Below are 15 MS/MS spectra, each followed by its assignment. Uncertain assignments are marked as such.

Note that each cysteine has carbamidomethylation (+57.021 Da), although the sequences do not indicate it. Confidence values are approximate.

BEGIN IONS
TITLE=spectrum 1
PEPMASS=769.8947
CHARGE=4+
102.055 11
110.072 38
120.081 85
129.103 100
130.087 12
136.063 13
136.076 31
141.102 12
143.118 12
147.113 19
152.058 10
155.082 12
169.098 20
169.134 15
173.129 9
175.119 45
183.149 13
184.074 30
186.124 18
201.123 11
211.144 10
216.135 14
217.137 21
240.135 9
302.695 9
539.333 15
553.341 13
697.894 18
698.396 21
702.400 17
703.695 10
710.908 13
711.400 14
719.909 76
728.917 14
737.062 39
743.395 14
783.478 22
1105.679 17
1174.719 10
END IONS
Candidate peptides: no peptide assigned

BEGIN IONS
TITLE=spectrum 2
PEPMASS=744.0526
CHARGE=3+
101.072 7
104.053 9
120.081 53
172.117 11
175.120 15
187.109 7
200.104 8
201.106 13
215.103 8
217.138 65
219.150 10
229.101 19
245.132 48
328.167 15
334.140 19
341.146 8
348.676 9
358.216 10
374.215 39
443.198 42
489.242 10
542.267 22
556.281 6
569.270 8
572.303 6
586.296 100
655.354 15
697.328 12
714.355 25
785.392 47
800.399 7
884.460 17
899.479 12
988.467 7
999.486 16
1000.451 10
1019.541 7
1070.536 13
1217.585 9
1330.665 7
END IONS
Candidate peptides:
1) MLLPMVDVIFADVAQPDQAR at M+1 (confidence 90%)
Stretches of unproven order: M1-L2, P4-D7, Q18-A19
Assigned peaks: y1+ +R 175.12, y3+ +QA 374.22, y4+ +D 489.24, y5+ +P 586.30, y6+ +Q 714.36, y7+ +A 785.39, y8+ +V 884.46, y9+ +D 999.49, y10+ +A 1070.54, y11+ +F 1217.59, y12+ +I 1330.67, b2+ +ML 245.13, b3+ +L 358.22, b7+ 800.40, b8+ +V 899.48, y5-NH3+ 569.27, y6-NH3+ 697.33, y6-H2O++ 348.68, a2+ 217.14, internal VD-CO 187.11, internal AQ 200.10, internal PM-CO 201.11, internal VD 215.10, internal PM 229.10, internal PMV 328.17, internal FAD 334.14, internal QPD 341.15, internal PMVD 443.20, internal PMVDV 542.27, immonium Q 101.07, immonium M 104.05, immonium F 120.08

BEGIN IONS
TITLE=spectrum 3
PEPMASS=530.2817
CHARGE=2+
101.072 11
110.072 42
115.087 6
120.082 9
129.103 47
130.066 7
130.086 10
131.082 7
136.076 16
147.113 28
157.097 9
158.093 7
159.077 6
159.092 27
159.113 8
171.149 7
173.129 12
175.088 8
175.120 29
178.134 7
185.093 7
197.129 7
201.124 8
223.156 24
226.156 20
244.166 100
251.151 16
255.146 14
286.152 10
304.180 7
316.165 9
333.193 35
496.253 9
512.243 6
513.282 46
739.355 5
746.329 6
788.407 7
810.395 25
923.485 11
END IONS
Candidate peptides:
1) SAQLSLTDPK (confidence 35%)
Assigned peaks: y1+ +K 147.11, y2+ +P 244.17, b2+ +SA 159.08, y1-H2O+ 129.10, y1-NH3+ 130.09, y2-H2O+ 226.16, a2+ 131.08, immonium Q 101.07

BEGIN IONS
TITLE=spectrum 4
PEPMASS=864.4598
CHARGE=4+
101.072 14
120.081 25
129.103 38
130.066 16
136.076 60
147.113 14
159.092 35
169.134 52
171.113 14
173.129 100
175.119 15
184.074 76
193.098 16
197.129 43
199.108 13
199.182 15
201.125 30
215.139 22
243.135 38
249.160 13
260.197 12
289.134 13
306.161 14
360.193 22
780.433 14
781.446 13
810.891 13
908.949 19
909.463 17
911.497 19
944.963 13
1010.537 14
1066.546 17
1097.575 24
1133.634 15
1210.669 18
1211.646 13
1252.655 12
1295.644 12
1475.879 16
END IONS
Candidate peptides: none found

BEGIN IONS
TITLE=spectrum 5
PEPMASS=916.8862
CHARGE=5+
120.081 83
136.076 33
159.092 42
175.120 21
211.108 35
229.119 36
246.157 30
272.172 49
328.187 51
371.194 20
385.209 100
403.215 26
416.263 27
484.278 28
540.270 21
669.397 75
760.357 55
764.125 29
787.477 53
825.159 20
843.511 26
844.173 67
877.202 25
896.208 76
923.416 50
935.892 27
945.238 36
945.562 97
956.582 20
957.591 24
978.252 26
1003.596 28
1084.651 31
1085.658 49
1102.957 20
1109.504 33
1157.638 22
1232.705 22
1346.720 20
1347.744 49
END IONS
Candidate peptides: none found

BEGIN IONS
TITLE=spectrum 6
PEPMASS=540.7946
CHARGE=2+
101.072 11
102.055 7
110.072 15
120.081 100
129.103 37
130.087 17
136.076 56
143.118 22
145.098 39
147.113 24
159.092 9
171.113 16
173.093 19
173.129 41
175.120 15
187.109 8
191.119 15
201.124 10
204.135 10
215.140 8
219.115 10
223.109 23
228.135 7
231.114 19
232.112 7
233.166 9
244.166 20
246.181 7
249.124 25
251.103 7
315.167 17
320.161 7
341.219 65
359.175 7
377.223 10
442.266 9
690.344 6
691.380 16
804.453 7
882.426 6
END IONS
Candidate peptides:
1) EFLSVQMVK (confidence 85%)
Protein match: Helix-turn-helix domain-containing protein (NCU02095, Q7SDB5)
Stretches of unproven order: E1-F2, S4-Q6
Assigned peaks: y1+ +K 147.11, y2+ +V 246.18, y3+ +M 377.22, y6+ +SVQ 691.38, y7+ +L 804.45, y1-H2O+ 129.10, y1-NH3+ 130.09, a1+ 102.06, a2+ 249.12, internal SVQ 315.17, internal VQM 359.18, immonium Q 101.07, immonium F 120.08

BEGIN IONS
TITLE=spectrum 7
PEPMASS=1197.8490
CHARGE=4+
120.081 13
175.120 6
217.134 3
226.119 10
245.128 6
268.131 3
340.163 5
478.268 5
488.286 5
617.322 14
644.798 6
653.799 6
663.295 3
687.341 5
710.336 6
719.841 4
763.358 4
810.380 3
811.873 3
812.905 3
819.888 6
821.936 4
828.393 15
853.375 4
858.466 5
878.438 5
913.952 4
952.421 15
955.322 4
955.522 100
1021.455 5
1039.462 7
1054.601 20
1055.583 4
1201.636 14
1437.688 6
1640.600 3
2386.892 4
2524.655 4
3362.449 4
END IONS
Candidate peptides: no peptide assigned

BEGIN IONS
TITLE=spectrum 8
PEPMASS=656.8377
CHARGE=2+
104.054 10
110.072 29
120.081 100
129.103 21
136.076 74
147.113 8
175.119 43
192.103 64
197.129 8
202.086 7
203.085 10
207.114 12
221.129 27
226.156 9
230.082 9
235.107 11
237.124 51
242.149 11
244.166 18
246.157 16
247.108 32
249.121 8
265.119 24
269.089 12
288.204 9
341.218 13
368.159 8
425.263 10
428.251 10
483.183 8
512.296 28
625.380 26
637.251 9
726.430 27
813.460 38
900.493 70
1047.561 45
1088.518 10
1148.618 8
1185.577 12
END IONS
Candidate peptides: no confident match

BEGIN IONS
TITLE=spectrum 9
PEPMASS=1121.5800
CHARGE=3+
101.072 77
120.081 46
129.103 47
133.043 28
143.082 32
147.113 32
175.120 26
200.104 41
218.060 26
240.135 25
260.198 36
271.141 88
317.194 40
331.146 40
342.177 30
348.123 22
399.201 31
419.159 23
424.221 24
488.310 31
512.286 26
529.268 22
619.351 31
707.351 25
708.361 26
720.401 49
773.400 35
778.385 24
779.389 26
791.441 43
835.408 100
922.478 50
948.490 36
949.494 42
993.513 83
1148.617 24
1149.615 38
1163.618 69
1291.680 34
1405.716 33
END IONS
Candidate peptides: unassigned

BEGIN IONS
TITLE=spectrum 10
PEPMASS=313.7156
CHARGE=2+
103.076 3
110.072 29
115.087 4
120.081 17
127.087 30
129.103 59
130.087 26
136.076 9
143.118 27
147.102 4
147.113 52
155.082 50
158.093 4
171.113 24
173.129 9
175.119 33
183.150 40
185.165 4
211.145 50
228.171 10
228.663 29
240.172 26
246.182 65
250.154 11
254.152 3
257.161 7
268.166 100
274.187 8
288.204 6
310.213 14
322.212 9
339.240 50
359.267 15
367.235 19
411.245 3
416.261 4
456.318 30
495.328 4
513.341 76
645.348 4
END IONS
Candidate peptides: none found

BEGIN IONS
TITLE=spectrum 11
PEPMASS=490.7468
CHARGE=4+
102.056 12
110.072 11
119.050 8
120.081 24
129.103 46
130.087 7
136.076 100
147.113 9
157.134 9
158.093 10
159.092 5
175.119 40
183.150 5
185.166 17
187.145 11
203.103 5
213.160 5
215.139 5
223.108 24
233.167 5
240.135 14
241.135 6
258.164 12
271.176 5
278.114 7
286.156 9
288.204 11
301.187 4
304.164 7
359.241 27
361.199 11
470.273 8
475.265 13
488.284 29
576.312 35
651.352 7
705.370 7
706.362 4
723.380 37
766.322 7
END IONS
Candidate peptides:
1) SYKETNDKTELYEALR (confidence 90%)
Protein match: NIMA-interacting protein TinC (NCU03125, Q7SFX0)
Stretches of unproven order: S1-L11
Assigned peaks: y1+ +R 175.12, y2+ +L 288.20, y3+ +A 359.24, y4+ +E 488.28, y5+ +Y 651.35, y1-NH3+ 158.09, y2-NH3+ 271.18, y4-H2O+ 470.27, a2+ 223.11, immonium E 102.06, immonium Y 136.08

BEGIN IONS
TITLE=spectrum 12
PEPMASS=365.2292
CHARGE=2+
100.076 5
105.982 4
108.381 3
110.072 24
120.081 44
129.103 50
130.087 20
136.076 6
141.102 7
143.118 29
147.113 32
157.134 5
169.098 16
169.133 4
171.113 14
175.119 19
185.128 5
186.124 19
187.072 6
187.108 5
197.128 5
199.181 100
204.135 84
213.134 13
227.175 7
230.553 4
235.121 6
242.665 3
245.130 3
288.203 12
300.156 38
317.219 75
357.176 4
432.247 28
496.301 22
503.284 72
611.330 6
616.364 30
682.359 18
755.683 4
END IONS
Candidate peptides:
1) LLADLGK (confidence 98%)
Protein match: Eukaryotic translation initiation factor 5 (NCU00366, Q7RYU2)
Stretches of unproven order: none
Assigned peaks: y1+ +K 147.11, y2+ +G 204.14, y3+ +L 317.22, y4+ +D 432.25, y5+ +A 503.28, y6+ +L 616.36, b2+ +LL 227.18, y1-H2O+ 129.10, y1-NH3+ 130.09, y2-H2O+ 186.12, y2-NH3+ 187.11, a2+ 199.18, internal LG-CO 143.12, internal LA-CO 157.13, internal LG 171.11, internal LA 185.13, internal AD 187.07, internal LAD 300.16, internal ADLG 357.18

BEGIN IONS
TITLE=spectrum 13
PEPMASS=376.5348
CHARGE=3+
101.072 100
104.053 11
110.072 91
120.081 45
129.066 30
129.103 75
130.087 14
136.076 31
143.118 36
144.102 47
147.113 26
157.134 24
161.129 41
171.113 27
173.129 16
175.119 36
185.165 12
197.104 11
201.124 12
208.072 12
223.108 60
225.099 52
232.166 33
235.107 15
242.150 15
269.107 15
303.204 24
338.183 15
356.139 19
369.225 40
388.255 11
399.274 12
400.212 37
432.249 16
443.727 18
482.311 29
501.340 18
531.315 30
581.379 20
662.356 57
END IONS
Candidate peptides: no confident match

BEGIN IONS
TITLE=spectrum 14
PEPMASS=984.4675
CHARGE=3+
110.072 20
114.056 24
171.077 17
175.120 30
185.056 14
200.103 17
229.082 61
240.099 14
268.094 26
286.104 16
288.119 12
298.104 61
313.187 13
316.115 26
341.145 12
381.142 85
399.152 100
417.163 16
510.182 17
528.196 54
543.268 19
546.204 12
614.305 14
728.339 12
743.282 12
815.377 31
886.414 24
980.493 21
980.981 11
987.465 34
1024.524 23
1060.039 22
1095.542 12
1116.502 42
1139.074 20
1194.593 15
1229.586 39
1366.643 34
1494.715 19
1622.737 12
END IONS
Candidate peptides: none found

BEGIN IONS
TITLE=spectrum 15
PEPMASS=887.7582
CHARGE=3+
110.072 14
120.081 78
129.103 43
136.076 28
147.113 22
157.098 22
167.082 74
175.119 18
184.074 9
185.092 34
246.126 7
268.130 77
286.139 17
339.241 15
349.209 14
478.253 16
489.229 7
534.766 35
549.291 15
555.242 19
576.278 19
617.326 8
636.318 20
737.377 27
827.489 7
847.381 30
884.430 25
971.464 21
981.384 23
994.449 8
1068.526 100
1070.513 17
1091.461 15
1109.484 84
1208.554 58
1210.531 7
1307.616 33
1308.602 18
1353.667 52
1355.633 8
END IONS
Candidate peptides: unassigned

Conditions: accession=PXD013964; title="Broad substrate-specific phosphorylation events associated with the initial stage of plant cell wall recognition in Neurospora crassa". The sample was taken from Neurospora crassa. Digest: trypsin. Recorded on Q Exactive.